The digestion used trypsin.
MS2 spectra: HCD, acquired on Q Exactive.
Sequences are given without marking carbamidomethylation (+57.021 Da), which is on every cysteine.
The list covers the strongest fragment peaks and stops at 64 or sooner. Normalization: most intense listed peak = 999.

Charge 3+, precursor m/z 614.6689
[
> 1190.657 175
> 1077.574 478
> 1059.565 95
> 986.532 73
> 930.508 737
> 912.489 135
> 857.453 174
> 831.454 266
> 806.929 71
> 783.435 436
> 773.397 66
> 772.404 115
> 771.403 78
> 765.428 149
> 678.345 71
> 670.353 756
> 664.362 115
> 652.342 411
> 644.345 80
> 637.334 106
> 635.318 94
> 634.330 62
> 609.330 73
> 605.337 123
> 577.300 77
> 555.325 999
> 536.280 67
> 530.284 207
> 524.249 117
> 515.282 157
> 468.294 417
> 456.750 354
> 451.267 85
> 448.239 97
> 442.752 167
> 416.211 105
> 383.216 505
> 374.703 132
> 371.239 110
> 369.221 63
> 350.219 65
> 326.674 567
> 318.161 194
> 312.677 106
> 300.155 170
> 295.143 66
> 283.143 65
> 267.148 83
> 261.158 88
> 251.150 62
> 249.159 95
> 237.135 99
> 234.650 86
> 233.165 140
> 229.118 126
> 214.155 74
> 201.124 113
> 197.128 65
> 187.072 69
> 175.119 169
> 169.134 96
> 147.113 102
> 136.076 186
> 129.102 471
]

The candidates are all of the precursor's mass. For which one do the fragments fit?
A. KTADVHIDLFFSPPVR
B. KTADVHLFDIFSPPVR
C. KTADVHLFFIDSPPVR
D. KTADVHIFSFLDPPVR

Answer: C, KTADVHLFFIDSPPVR. The number of matched b and y ions is 18 for A, 21 for B, 25 for C and 19 for D.

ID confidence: confident
Matched peaks: 169.134 -> internal PV-CO | 175.119 -> y1 | 187.072 -> internal AD | 197.128 -> internal PV | 201.124 -> internal ID-CO | 229.118 -> internal ID | 233.165 -> internal LF-CO | 234.650 -> y4 2+ | 237.135 -> internal VH | 251.150 -> internal HL | 261.158 -> internal LF | 267.148 -> internal FF-CO | 295.143 -> internal FF | 318.161 -> b6-NH3 2+ | 326.674 -> b6 2+ | 350.219 -> internal VHL | 371.239 -> y3 | 374.703 -> b7-NH3 2+ | 383.216 -> b7 2+ | 416.211 -> b4 | 448.239 -> b8-NH3 2+ | 451.267 -> y4-NH3 | 456.750 -> b8 2+ | 468.294 -> y4 | 515.282 -> b5 | 530.284 -> b9 2+ | 555.325 -> y5 | 634.330 -> b6-H2O | 635.318 -> b6-NH3 | 644.345 -> b11 2+ | 652.342 -> b6 | 664.362 -> y11 2+ | 670.353 -> y6 | 765.428 -> b7 | 771.403 -> y13 2+ | 783.435 -> y7 | 806.929 -> y14 2+ | 857.453 -> y15 2+ | 912.489 -> b8 | 930.508 -> y8 | 1059.565 -> b9 | 1077.574 -> y9 | 1190.657 -> y10